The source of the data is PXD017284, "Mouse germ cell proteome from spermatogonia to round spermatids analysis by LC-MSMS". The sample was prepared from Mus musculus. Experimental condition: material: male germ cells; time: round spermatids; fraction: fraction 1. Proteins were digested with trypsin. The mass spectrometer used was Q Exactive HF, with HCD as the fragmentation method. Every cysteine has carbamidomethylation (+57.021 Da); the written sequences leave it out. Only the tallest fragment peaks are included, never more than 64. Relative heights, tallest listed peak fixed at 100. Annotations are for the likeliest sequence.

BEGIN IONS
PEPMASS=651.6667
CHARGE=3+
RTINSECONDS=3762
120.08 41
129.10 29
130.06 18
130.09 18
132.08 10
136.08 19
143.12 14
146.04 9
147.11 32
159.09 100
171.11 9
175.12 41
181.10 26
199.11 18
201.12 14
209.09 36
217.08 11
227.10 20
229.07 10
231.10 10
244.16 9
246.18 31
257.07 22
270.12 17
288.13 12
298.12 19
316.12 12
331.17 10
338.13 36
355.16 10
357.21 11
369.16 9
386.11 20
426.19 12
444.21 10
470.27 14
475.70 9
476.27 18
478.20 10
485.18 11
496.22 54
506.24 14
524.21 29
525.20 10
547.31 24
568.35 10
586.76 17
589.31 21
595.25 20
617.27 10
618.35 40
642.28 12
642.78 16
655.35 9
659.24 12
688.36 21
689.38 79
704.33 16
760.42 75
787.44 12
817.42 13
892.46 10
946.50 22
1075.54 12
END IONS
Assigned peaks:
  175.12 y1
  470.27 y9-H2O++
  655.35 b6
  688.36 y6
  787.44 y7
Suggested sequence: KPDSNLPEDGLVDVVEAR (prob. 60%)
Precursor neutral mass: 1951.978 Da